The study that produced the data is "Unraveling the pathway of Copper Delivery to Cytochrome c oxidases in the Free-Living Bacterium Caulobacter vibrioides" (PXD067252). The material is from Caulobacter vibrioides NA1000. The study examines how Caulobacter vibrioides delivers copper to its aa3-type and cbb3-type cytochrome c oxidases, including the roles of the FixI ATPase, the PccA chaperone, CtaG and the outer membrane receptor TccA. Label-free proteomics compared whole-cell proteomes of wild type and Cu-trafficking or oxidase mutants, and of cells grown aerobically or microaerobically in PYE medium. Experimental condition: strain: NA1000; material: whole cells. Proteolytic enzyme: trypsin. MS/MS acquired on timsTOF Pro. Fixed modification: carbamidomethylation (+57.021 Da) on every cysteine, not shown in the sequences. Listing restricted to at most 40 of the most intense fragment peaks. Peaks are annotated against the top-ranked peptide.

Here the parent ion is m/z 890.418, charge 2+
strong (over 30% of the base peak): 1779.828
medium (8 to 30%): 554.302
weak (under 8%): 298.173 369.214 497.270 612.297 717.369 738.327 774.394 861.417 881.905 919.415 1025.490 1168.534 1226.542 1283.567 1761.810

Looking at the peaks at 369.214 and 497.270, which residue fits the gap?
Observed difference: 128.056. Matching residue: glutamine (Q). Residue mass: 128.059.

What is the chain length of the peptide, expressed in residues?
17 residues.

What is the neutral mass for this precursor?
That works out to 1778.821 Da: (m/z − 1.00728) × 2.

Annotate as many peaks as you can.
p 1779.828
y5 554.302
b6 612.297
p-NH3 2+ 881.905
y11 1168.534
y8 861.417
y12 1283.567
b4 369.214
y6 717.369
y7 774.394
b8-H2O 738.327
b9 919.415
b5 497.270
b12 1226.542
b3 298.173

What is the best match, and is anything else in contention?
PTVAQDGSYSGYPNAPR 99%

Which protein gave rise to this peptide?
TonB-dependent receptor (CCNA_01042, A0A0H3C705), residues 805 to 821.

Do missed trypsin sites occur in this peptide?
No site was missed.